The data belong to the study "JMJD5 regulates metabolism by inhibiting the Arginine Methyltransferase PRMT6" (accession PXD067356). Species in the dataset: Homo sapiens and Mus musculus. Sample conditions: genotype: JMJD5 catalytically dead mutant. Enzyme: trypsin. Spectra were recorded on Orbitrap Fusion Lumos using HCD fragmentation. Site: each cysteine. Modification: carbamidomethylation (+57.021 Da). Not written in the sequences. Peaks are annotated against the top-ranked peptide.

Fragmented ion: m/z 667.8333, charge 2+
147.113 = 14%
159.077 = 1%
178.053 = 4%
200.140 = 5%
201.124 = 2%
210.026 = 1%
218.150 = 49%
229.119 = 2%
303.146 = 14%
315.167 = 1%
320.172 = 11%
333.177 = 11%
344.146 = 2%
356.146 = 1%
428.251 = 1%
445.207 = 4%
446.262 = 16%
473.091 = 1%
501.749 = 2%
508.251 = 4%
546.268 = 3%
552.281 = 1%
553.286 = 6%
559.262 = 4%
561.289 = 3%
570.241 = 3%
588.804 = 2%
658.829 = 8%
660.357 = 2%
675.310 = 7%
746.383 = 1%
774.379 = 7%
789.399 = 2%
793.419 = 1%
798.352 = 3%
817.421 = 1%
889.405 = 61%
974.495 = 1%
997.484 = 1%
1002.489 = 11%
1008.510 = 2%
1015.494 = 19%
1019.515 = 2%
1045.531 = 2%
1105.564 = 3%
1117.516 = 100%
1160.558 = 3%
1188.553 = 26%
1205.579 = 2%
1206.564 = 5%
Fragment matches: 147.11 [y1], 218.15 [y2], 333.18 [y3], 446.26 [y4], 561.29 [y5], 660.36 [y6], 789.40 [y7], 1015.49 [y9], 508.25 [y9++], 320.17 [b2], 546.27 [b4], 675.31 [b5], 774.38 [b6], 889.41 [b7], 445.21 [b7++], 1002.49 [b8], 501.75 [b8++], 1117.52 [b9], 559.26 [b9++], 1188.55 [b10], 200.14 [y2-H2O], 201.12 [y2-NH3], 315.17 [y3-H2O], 428.25 [y4-H2O], 997.48 [y9-H2O], 303.15 [b2-NH3], 746.38 [a6], 974.50 [a8], 1160.56 [a10], 658.83 [precursor-H2O++], 229.12 [internal EV], 344.15 [internal EVD], 356.15 [internal PEE], 570.24 [internal PEEVD]
Candidate sequences:
1. YRPEEVDIDAK, confident
PTMs: none | Theoretical neutral mass: 1333.6514 Da | Mass error: +0.5 ppm | Cleavages seen: 8 of 10 | Protein: Pleckstrin homology domain-containing family A member 5 (PLEKHA5, Q9HAU0) | Protein positions: 628-638